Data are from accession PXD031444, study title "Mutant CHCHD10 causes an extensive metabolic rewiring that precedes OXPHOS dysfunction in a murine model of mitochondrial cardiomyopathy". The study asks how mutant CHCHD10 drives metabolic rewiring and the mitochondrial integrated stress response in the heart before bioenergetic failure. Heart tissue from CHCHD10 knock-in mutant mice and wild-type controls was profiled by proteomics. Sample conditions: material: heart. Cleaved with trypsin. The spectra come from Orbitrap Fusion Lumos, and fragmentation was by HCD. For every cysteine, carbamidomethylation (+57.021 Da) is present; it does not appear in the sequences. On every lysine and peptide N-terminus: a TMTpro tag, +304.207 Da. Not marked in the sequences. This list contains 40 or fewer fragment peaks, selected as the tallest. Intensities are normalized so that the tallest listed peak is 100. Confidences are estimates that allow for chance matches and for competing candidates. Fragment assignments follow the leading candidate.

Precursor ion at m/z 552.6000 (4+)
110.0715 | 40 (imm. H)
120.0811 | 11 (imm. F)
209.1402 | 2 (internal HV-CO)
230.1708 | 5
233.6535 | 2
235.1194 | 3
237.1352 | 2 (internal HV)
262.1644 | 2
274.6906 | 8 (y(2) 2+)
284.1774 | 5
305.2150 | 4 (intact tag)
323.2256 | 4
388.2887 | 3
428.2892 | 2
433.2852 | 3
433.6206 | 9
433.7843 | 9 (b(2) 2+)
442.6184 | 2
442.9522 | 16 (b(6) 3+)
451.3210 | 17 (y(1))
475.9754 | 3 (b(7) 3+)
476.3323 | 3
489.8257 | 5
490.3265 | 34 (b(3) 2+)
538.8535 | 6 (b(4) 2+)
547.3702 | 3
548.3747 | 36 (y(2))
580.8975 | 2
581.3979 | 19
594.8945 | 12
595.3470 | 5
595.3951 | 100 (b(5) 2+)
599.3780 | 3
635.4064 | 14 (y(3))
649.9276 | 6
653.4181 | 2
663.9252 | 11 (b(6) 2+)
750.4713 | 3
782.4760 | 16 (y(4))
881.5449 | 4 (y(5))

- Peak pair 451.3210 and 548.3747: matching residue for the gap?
  The peaks are 97.0537 apart, matching proline (P) with residue mass 97.0528.

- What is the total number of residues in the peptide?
  The peptide has 11 residues.

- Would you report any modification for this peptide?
  Nope.

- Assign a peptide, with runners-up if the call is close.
  EKIPLHVFSPK (99%)

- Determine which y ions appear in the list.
  y1, y2, y3, y4 and y5.

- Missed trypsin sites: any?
  1 (after K2).

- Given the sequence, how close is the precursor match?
  Expected m/z 552.5988; deviation +2.2 ppm.

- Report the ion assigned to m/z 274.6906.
  m/z 274.6906 represents y(2) 2+, namely the last 2 residues (PK), charge 2+.